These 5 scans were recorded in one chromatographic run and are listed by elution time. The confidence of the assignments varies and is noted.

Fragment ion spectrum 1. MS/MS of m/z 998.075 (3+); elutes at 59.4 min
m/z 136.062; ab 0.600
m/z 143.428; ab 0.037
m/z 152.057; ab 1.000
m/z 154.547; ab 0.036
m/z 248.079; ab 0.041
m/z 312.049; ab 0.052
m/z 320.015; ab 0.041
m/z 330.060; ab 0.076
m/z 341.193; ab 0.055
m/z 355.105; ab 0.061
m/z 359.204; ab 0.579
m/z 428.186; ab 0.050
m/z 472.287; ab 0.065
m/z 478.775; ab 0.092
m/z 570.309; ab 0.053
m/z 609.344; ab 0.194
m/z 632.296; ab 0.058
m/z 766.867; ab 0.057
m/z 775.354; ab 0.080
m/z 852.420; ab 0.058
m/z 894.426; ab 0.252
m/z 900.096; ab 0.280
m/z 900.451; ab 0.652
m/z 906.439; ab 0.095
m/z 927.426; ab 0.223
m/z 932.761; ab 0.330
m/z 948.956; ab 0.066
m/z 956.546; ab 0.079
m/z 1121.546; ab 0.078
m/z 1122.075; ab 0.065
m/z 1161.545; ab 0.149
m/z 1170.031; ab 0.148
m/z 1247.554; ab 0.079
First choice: unassigned

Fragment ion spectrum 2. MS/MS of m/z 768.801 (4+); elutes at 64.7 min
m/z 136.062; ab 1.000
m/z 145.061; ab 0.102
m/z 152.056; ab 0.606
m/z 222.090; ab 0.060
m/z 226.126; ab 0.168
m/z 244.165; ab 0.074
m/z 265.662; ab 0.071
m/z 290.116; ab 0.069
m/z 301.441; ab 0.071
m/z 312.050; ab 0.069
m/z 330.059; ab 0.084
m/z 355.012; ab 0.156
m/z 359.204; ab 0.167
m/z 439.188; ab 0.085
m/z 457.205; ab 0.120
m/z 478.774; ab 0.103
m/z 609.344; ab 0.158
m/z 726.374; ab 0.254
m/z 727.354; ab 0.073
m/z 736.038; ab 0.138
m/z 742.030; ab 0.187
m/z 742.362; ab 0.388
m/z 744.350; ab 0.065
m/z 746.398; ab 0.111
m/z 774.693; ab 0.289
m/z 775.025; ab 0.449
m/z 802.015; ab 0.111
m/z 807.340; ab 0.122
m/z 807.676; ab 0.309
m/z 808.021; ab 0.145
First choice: SGS(+79.97)GSVGNGSSRY(+79.97)S(+79.97)PSQNS(+79.97)PIHHIPSR [0.15]; SGSGS(+79.97)VGNGSSRY(+79.97)S(+79.97)PSQNS(+79.97)PIHHIPSR [0.15]; SGSGSVGNGSS(+79.97)RY(+79.97)S(+79.97)PSQNS(+79.97)PIHHIPSR [0.05]; SGSGSVGNGS(+79.97)SRY(+79.97)S(+79.97)PSQNS(+79.97)PIHHIPSR [0.05]; something unlisted [0.60]
Positional isomers that this scan does not fully resolve.
Identified fragments (top candidate):
m/z 136.062; ab 1.000; annotation n/a
m/z 145.061; ab 0.102; annotation b2+
m/z 152.056; ab 0.606; annotation n/a
m/z 222.090; ab 0.060; annotation n/a
m/z 226.126; ab 0.168; annotation n/a
m/z 244.165; ab 0.074; annotation n/a
m/z 265.662; ab 0.071; annotation n/a
m/z 290.116; ab 0.069; annotation n/a
m/z 301.441; ab 0.071; annotation n/a
m/z 312.050; ab 0.069; annotation n/a
m/z 330.059; ab 0.084; annotation n/a
m/z 355.012; ab 0.156; annotation n/a
m/z 359.204; ab 0.167; annotation y3+
m/z 439.188; ab 0.085; annotation n/a
m/z 457.205; ab 0.120; annotation b6-H3PO4+
m/z 478.774; ab 0.103; annotation y8++
m/z 609.344; ab 0.158; annotation y5+
m/z 726.374; ab 0.254; annotation y13-H3PO4++
m/z 727.354; ab 0.073; annotation n/a
m/z 736.038; ab 0.138; annotation n/a
m/z 742.030; ab 0.187; annotation n/a
m/z 742.362; ab 0.388; annotation n/a
m/z 744.350; ab 0.065; annotation n/a
m/z 746.398; ab 0.111; annotation y6+
m/z 774.693; ab 0.289; annotation n/a
m/z 775.025; ab 0.449; annotation n/a
m/z 802.015; ab 0.111; annotation n/a
m/z 807.340; ab 0.122; annotation n/a
m/z 807.676; ab 0.309; annotation n/a
m/z 808.021; ab 0.145; annotation n/a

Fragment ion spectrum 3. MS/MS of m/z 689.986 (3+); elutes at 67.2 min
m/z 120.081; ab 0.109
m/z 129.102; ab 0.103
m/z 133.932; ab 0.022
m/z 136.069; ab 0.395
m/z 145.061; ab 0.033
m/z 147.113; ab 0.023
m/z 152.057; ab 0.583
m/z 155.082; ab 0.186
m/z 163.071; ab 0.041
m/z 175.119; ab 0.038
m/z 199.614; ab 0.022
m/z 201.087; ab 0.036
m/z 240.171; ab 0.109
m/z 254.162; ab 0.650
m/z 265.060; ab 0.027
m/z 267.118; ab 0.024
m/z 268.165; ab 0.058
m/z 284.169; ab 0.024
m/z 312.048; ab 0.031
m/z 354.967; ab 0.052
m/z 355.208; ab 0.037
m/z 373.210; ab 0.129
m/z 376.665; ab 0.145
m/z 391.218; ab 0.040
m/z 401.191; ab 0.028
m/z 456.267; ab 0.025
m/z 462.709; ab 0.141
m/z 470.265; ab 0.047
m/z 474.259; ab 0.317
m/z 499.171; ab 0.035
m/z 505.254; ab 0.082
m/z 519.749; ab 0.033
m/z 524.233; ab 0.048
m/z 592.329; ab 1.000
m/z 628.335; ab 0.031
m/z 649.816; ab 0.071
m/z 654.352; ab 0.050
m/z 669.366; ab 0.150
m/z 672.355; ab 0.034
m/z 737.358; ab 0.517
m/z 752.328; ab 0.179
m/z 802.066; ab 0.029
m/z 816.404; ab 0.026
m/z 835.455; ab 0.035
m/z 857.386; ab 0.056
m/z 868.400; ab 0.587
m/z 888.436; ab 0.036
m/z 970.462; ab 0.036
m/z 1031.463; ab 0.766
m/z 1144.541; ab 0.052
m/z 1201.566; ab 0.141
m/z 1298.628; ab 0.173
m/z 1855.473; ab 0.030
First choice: RPHT(+79.97)PTPGIYMGRPTYGS [0.98]
Calculated monoisotopic mass: 2066.9397 Da | Peptide ends: one end was not made by the enzyme
Identified fragments:
m/z 120.081; ab 0.109; annotation n/a
m/z 129.102; ab 0.103; annotation n/a
m/z 133.932; ab 0.022; annotation n/a
m/z 136.069; ab 0.395; annotation n/a
m/z 145.061; ab 0.033; annotation y2-H2O+
m/z 147.113; ab 0.023; annotation n/a
m/z 152.057; ab 0.583; annotation n/a
m/z 155.082; ab 0.186; annotation internal-PG
m/z 163.071; ab 0.041; annotation y2+
m/z 175.119; ab 0.038; annotation n/a
m/z 199.614; ab 0.022; annotation n/a
m/z 201.087; ab 0.036; annotation n/a
m/z 240.171; ab 0.109; annotation n/a
m/z 254.162; ab 0.650; annotation b2+
m/z 265.060; ab 0.027; annotation n/a
m/z 267.118; ab 0.024; annotation n/a
m/z 268.165; ab 0.058; annotation internal-PGI
m/z 284.169; ab 0.024; annotation n/a
m/z 312.048; ab 0.031; annotation n/a
m/z 354.967; ab 0.052; annotation n/a
m/z 355.208; ab 0.037; annotation internal-RPT
m/z 373.210; ab 0.129; annotation b3-H2O+
m/z 376.665; ab 0.145; annotation b6-H2O++
m/z 391.218; ab 0.040; annotation b3+
m/z 401.191; ab 0.028; annotation n/a
m/z 456.267; ab 0.025; annotation n/a
m/z 462.709; ab 0.141; annotation b8++
m/z 470.265; ab 0.047; annotation b9-H3PO4++
m/z 474.259; ab 0.317; annotation b4-H3PO4+
m/z 499.171; ab 0.035; annotation n/a
m/z 505.254; ab 0.082; annotation n/a
m/z 519.749; ab 0.033; annotation n/a
m/z 524.233; ab 0.048; annotation y5+
m/z 592.329; ab 1.000; annotation n/a
m/z 628.335; ab 0.031; annotation n/a
m/z 649.816; ab 0.071; annotation y12++
m/z 654.352; ab 0.050; annotation n/a
m/z 669.366; ab 0.150; annotation n/a
m/z 672.355; ab 0.034; annotation b6-H3PO4+
m/z 737.358; ab 0.517; annotation y7+
m/z 752.328; ab 0.179; annotation b6-H2O+
m/z 802.066; ab 0.029; annotation n/a
m/z 816.404; ab 0.026; annotation n/a
m/z 835.455; ab 0.035; annotation n/a
m/z 857.386; ab 0.056; annotation n/a
m/z 868.400; ab 0.587; annotation y8+
m/z 888.436; ab 0.036; annotation n/a
m/z 970.462; ab 0.036; annotation n/a
m/z 1031.463; ab 0.766; annotation y9+
m/z 1144.541; ab 0.052; annotation y10+
m/z 1201.566; ab 0.141; annotation y11+
m/z 1298.628; ab 0.173; annotation y12+
m/z 1855.473; ab 0.030; annotation n/a

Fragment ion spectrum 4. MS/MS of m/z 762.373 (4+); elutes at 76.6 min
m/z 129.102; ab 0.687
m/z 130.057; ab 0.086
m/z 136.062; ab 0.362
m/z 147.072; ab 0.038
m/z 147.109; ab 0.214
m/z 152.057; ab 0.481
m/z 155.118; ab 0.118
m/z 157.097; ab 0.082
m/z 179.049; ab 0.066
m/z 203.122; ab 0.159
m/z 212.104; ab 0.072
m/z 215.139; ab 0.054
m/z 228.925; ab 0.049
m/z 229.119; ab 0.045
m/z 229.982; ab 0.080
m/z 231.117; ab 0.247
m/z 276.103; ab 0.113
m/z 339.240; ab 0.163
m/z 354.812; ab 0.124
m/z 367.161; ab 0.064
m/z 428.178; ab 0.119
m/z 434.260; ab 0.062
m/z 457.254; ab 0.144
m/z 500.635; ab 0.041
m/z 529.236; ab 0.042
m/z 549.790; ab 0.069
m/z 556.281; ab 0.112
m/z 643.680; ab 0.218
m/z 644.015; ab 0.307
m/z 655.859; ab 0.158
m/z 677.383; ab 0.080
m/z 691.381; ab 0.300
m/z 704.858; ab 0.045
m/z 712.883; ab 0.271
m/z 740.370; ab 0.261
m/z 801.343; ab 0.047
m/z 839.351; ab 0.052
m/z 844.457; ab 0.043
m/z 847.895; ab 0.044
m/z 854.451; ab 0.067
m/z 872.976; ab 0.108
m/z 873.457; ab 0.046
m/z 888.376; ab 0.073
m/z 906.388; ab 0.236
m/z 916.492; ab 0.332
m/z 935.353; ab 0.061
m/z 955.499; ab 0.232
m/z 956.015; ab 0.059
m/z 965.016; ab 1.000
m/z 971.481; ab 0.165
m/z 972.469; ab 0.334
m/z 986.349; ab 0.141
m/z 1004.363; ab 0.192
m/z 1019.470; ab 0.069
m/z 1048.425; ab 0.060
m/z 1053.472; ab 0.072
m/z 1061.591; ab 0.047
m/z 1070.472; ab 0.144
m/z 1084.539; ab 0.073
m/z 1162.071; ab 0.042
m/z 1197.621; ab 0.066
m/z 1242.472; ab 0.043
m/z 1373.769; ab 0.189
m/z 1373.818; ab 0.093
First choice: KYS(+79.97)EVDDSLPSGGEKPSKNETGLLSSIK picked at isotope +1 [0.80]; KYSEVDDS(+79.97)LPSGGEKPSKNETGLLSSIK picked at isotope +1 [0.05]; something unlisted [0.15]
Positional isomers that this scan does not fully resolve.
Identified fragments (top candidate):
m/z 129.102; ab 0.687; annotation y1-H2O+
m/z 130.057; ab 0.086; annotation n/a
m/z 136.062; ab 0.362; annotation n/a
m/z 147.072; ab 0.038; annotation n/a
m/z 147.109; ab 0.214; annotation n/a
m/z 152.057; ab 0.481; annotation n/a
m/z 155.118; ab 0.118; annotation n/a
m/z 157.097; ab 0.082; annotation n/a
m/z 179.049; ab 0.066; annotation n/a
m/z 203.122; ab 0.159; annotation n/a
m/z 212.104; ab 0.072; annotation n/a
m/z 215.139; ab 0.054; annotation n/a
m/z 228.925; ab 0.049; annotation n/a
m/z 229.119; ab 0.045; annotation n/a
m/z 229.982; ab 0.080; annotation n/a
m/z 231.117; ab 0.247; annotation n/a
m/z 276.103; ab 0.113; annotation n/a
m/z 339.240; ab 0.163; annotation n/a
m/z 354.812; ab 0.124; annotation n/a
m/z 367.161; ab 0.064; annotation n/a
m/z 428.178; ab 0.119; annotation internal-PSGGE
m/z 434.260; ab 0.062; annotation y4+
m/z 457.254; ab 0.144; annotation n/a
m/z 500.635; ab 0.041; annotation n/a
m/z 529.236; ab 0.042; annotation n/a
m/z 549.790; ab 0.069; annotation n/a
m/z 556.281; ab 0.112; annotation n/a
m/z 643.680; ab 0.218; annotation y19+++
m/z 644.015; ab 0.307; annotation y19+++ isotope
m/z 655.859; ab 0.158; annotation n/a
m/z 677.383; ab 0.080; annotation n/a
m/z 691.381; ab 0.300; annotation n/a
m/z 704.858; ab 0.045; annotation n/a
m/z 712.883; ab 0.271; annotation n/a
m/z 740.370; ab 0.261; annotation n/a
m/z 801.343; ab 0.047; annotation n/a
m/z 839.351; ab 0.052; annotation n/a
m/z 844.457; ab 0.043; annotation y16++
m/z 847.895; ab 0.044; annotation n/a
m/z 854.451; ab 0.067; annotation n/a
m/z 872.976; ab 0.108; annotation y17++
m/z 873.457; ab 0.046; annotation n/a
m/z 888.376; ab 0.073; annotation n/a
m/z 906.388; ab 0.236; annotation b8-H3PO4+
m/z 916.492; ab 0.332; annotation y18++
m/z 935.353; ab 0.061; annotation n/a
m/z 955.499; ab 0.232; annotation n/a
m/z 956.015; ab 0.059; annotation y19-H2O++
m/z 965.016; ab 1.000; annotation y19++
m/z 971.481; ab 0.165; annotation n/a
m/z 972.469; ab 0.334; annotation n/a
m/z 986.349; ab 0.141; annotation b8-H2O+
m/z 1004.363; ab 0.192; annotation b8+
m/z 1019.470; ab 0.069; annotation b9-H3PO4+
m/z 1048.425; ab 0.060; annotation n/a
m/z 1053.472; ab 0.072; annotation n/a
m/z 1061.591; ab 0.047; annotation y10+
m/z 1070.472; ab 0.144; annotation n/a
m/z 1084.539; ab 0.073; annotation n/a
m/z 1162.071; ab 0.042; annotation n/a
m/z 1197.621; ab 0.066; annotation n/a
m/z 1242.472; ab 0.043; annotation n/a
m/z 1373.769; ab 0.189; annotation y13+
m/z 1373.818; ab 0.093; annotation n/a

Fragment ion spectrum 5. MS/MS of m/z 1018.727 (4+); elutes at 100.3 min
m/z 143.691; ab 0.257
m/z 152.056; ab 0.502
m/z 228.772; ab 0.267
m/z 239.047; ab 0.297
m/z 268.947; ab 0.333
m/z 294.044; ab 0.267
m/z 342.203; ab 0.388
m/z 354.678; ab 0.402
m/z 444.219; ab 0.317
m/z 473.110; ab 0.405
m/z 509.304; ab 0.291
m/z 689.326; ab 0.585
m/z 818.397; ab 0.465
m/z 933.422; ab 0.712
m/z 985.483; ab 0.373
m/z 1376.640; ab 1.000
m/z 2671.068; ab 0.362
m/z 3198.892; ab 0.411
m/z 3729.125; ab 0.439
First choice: ILDILGETC(+57.02)KS(+79.97)EPVKEESSELEQPFAQDTSSVGPDR picked at isotope +1 [0.20]; ILDILGETC(+57.02)KSEPVKEES(+79.97)SELEQPFAQDTSSVGPDR picked at isotope +1 [0.15]; ILDILGETC(+57.02)KSEPVKEESS(+79.97)ELEQPFAQDTSSVGPDR picked at isotope +1 [0.15]; ILDILGET(+79.97)C(+57.02)KSEPVKEESSELEQPFAQDTSSVGPDR picked at isotope +1 [0.10]; something unlisted [0.40]
Positional isomers that this scan does not fully resolve.
Identified fragments (top candidate):
m/z 143.691; ab 0.257; annotation n/a
m/z 152.056; ab 0.502; annotation n/a
m/z 228.772; ab 0.267; annotation n/a
m/z 239.047; ab 0.297; annotation n/a
m/z 268.947; ab 0.333; annotation n/a
m/z 294.044; ab 0.267; annotation n/a
m/z 342.203; ab 0.388; annotation b3+
m/z 354.678; ab 0.402; annotation n/a
m/z 444.219; ab 0.317; annotation y4+
m/z 473.110; ab 0.405; annotation n/a
m/z 509.304; ab 0.291; annotation n/a
m/z 689.326; ab 0.585; annotation n/a
m/z 818.397; ab 0.465; annotation y8+
m/z 933.422; ab 0.712; annotation y9+
m/z 985.483; ab 0.373; annotation n/a
m/z 1376.640; ab 1.000; annotation y13+
m/z 2671.068; ab 0.362; annotation n/a
m/z 3198.892; ab 0.411; annotation n/a
m/z 3729.125; ab 0.439; annotation n/a

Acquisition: Sample: Homo sapiens. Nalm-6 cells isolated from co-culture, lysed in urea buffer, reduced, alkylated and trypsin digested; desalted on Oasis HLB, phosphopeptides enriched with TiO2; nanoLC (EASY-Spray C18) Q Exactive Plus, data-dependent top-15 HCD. Experimental condition: strain: Nalm-6; material: leukaemia cells isolated from co-culture; health: acute lymphoblastic leukaemia; medium: RPMI 1640 with 10% FBS; extract: phosphopeptides (TiO2 enrichment). The protease used was trypsin.